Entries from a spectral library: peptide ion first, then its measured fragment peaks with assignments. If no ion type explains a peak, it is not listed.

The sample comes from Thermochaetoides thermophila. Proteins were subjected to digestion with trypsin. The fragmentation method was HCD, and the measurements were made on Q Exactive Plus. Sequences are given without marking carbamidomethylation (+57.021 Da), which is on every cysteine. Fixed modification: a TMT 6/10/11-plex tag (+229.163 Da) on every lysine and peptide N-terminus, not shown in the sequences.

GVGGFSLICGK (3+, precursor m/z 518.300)
    960.570 <7> <b8>
    932.576 <1> <a8>
    847.486 <49> <b7>
    829.476 <8> <b7-H2O>
    819.491 <15> <y5>
    734.402 <63> <b6>
    716.392 <36> <b6-H2O>
    706.410 <27> <y4>
    647.370 <18> <b5>
    619.376 <5> <a5>
    593.326 <100> <y3>
    576.300 <2> <y3-NH3>
    500.302 <15> <b4>
    443.280 <4> <b3>
    433.296 <51> <y2>
    386.259 <3> <b2>
    376.274 <16> <y1>
    353.708 <3> <y4 2+>
    297.167 <11> <y3 2+>
    288.652 <2> <y3-NH3 2+>
    274.120 <2> <internal-IC>
    230.170 <9> <intact tag>
    133.043 <7> <C(cam) immonium>
    120.080 <8> <F immonium>
Estimated probability: 99%

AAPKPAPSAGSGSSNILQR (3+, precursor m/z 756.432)
    1441.737 <37> <y15>
    1344.684 <7> <y14>
    1273.647 <77> <y13>
    1176.595 <15> <y12>
    1089.561 <17> <y11>
    1047.084 <9> <b18 2+>
    1018.526 <30> <y10>
    994.643 <10> <b6>
    984.046 <31> <y18 2+>
    983.061 <10> <b17 2+>
    961.503 <9> <y9>
    948.527 <54> <y17 2+>
    926.519 <23> <b16 2+>
    874.473 <11> <y8>
    869.976 <51> <b15 2+>
    860.971 <6> <b15-H2O 2+>
    826.553 <10> <b4>
    812.954 <9> <b14 2+>
    769.939 <7> <b13 2+ iso1>
    769.438 <6> <b13 2+>
    750.763 <40> <prec-NH3 3+>
    750.430 <23> <prec-H2O 3+>
    730.419 <4> <y6>
    725.923 <7> <b12 2+>
    697.414 <9> <b11 2+>
    653.896 <13> <b10 2+>
    637.327 <12> <y13 2+>
    625.385 <19> <b9 2+>
    623.405 <6> <internal-APKP>
    589.867 <19> <b8 2+>
    526.354 <6> <internal-APK>
    497.825 <100> <b6 2+>
    462.307 <5> <b5 2+>
    455.316 <7> <internal-PK>
    416.261 <4> <y3>
    413.780 <51> <b4 2+>
    399.234 <4> <y3-NH3>
    372.243 <38> <b2>
    344.249 <8> <a2>
    301.206 <22> <b1>
    286.150 <6> <y2-NH3>
    273.211 <8> <a1>
    230.170 <30> <intact tag>
    175.118 <21> <y1>
Estimated probability: 99%

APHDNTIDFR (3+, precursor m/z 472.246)
    880.415 <19> <y7>
    863.388 <6> <y7-NH3>
    765.387 <20> <y6>
    748.359 <6> <y6-NH3>
    651.345 <12> <y5>
    650.343 <5> <b4>
    550.297 <9> <y4>
    547.276 <5> <b8 2+>
    538.764 <6> <b8-NH3 2+>
    535.317 <12> <b3>
    507.320 <4> <a3>
    466.572 <4> <prec-NH3 3+>
    437.213 <10> <y3>
    433.220 <8> <b6 2+>
    424.215 <12> <b6-H2O 2+>
    420.186 <3> <y3-NH3>
    398.259 <33> <b2>
    382.697 <18> <b5 2+>
    325.675 <37> <b4 2+>
    322.186 <100> <y2>
    305.160 <8> <y2-NH3>
    301.206 <48> <b1>
    273.212 <4> <a1>
    268.162 <29> <b3 2+>
    235.118 <3> <internal-PH>
    230.169 <20> <intact tag>
    175.118 <17> <y1>
    158.092 <7> <y1-NH3>
    120.080 <7> <F immonium>
    110.071 <43> <H immonium>
Estimated probability: 99%

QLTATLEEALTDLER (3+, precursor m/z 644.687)
    1186.647 <10> <b9>
    1115.610 <10> <b8>
    1075.523 <36> <y9>
    1057.515 <13> <y9-H2O>
    986.569 <28> <b7>
    946.480 <71> <y8>
    928.471 <11> <y8-H2O>
    857.528 <37> <b6>
    839.517 <15> <b6-H2O>
    817.439 <61> <y7>
    746.402 <68> <y6>
    744.444 <100> <b5>
    726.438 <60> <b5-H2O>
    716.453 <5> <a5>
    633.319 <82> <y5>
    625.387 <6> <b4-H2O>
    572.359 <26> <b3>
    554.347 <5> <b3-H2O>
    532.271 <29> <y4>
    471.311 <14> <b2>
    417.244 <30> <y3>
    358.228 <10> <b1>
    304.160 <8> <y2>
    259.092 <18> <internal-EE>
    243.133 <15> <internal-LE>
    241.081 <7> <internal-EE-H2O>
    230.169 <7> <intact tag>
    215.139 <12> <internal-LT>
    187.143 <6> <internal-LT-CO>
    175.118 <21> <y1>
    102.055 <12> <E immonium>
Estimated probability: 99%

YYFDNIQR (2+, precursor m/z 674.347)
    1045.518 <22> <b6>
    1017.525 <11> <a6>
    955.462 <40> <y7>
    932.434 <76> <b5>
    915.410 <3> <b5-NH3>
    904.439 <6> <a5>
    818.391 <95> <b4>
    792.399 <15> <y6>
    703.364 <19> <b3>
    665.837 <7> <prec-NH3 2+>
    665.342 <4> <prec-H2O 2+>
    645.330 <8> <y5>
    628.303 <3> <y5-NH3>
    556.296 <29> <b2>
    540.209 <3> <internal-YFDN>
    530.303 <100> <y4>
    528.301 <6> <a2>
    513.277 <10> <y4-NH3>
    416.261 <4> <y3>
    399.233 <3> <y3-NH3>
    393.232 <31> <b1>
    365.237 <17> <a1>
    303.177 <7> <y2>
    286.150 <19> <y2-NH3>
    263.101 <2> <internal-FD>
    230.170 <53> <intact tag>
    230.077 <3> <internal-DN>
    175.119 <46> <y1>
    158.092 <6> <y1-NH3>
    136.075 <4> <Y immonium>
    120.081 <6> <F immonium>
    112.087 <4> <R-NH3 immonium>
Estimated probability: 99%

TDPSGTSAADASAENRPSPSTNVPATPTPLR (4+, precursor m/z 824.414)
    1222.073 <7> <b23 2+>
    1213.568 <3> <b23-NH3 2+>
    1175.089 <8> <y23 2+>
    1172.542 <32> <b22 2+>
    1166.580 <3> <y23-NH3 2+>
    1163.536 <4> <b22-H2O 2+>
    1139.572 <10> <y22 2+>
    1132.527 <7> <b10>
    1115.525 <3> <b21 2+>
    1106.513 <4> <b21-H2O 2+>
    1082.560 <13> <y21 2+ iso1>
    1082.057 <7> <y21 2+>
    1064.998 <4> <b20 2+>
    1046.541 <16> <y20 2+>
    1017.504 <4> <b9>
    1003.022 <12> <y19 2+>
    972.953 <7> <b18 2+>
    967.505 <6> <y18 2+>
    946.464 <8> <b8>
    902.985 <4> <y17 2+>
    880.914 <12> <b16 2+>
    875.430 <8> <b7>
    857.419 <9> <b7-H2O>
    852.492 <100> <y8>
    835.467 <3> <y8-NH3>
    788.396 <10> <b6>
    770.393 <4> <b6-H2O>
    755.439 <8> <y7>
    687.351 <7> <b5>
    684.402 <8> <y6>
    630.326 <8> <b4>
    583.355 <19> <y5>
    446.244 <22> <b2>
    426.749 <7> <y8 2+>
    417.744 <5> <y8-H2O 2+>
    368.228 <3> <y3-NH3>
    345.139 <3> <internal-SAAD>
    270.144 <4> <internal-PAT>
    258.108 <3> <internal-AAD>
    175.118 <3> <y1>
    169.097 <6> <internal-PA>
    159.076 <4> <internal-GT>
Estimated probability: 99%